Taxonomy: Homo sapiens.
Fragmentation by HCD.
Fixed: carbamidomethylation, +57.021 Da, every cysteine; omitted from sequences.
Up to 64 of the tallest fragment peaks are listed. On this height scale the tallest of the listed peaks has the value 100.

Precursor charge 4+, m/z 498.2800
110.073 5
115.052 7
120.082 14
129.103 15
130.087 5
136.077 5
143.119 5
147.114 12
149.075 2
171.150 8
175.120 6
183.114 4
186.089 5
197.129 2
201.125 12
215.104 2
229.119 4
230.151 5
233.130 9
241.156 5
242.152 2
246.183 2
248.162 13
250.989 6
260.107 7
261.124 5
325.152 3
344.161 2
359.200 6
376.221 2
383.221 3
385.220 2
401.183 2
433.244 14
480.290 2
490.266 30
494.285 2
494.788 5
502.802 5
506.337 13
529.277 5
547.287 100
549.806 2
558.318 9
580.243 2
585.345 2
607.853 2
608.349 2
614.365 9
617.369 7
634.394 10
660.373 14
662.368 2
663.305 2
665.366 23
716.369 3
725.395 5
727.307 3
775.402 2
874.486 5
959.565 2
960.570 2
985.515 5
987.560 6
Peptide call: EKKTKPYIQVDIGGGQTK
Match probability: 99%
PTMs: none
Matched intensity: 61%
Protein's organism: Homo sapiens
Measured neutral mass: 1989.091 Da
Order not shown by the fragments: E1-Y7, I8-V10
Explained peaks:
110.073 5 none
115.052 7 internal GG
120.082 14 none
129.103 15 y1-H2O
130.087 5 y1-NH3
136.077 5 imm Y
143.119 5 none
147.114 12 y1
149.075 2 none
171.150 8 none
175.120 6 none
183.114 4 none
186.089 5 internal GQ
197.129 2 none
201.125 12 internal DI-CO
215.104 2 internal VD
229.119 4 internal DI
230.151 5 a2
233.130 9 internal PY-CO
241.156 5 none
242.152 2 internal IQ
246.183 2 none
248.162 13 y2
250.989 6 none
260.107 7 none
261.124 5 internal PY
325.152 3 none
344.161 2 internal GGQT
359.200 6 y3-NH3
376.221 2 y3
383.221 3 none
385.220 2 none
401.183 2 none
433.244 14 y4
480.290 2 none
490.266 30 y5
494.285 2 none
494.788 5 none
502.802 5 none
506.337 13 none
529.277 5 y6-H2O
547.287 100 y6
549.806 2 none
558.318 9 y11++
580.243 2 none
585.345 2 none
607.853 2 none
608.349 2 none
614.365 9 none
617.369 7 none
634.394 10 none
660.373 14 y7
662.368 2 none
663.305 2 none
665.366 23 none
716.369 3 internal PYIQVD
725.395 5 none
727.307 3 none
775.402 2 y8
874.486 5 none
959.565 2 none
960.570 2 none
985.515 5 y10-NH3
987.560 6 none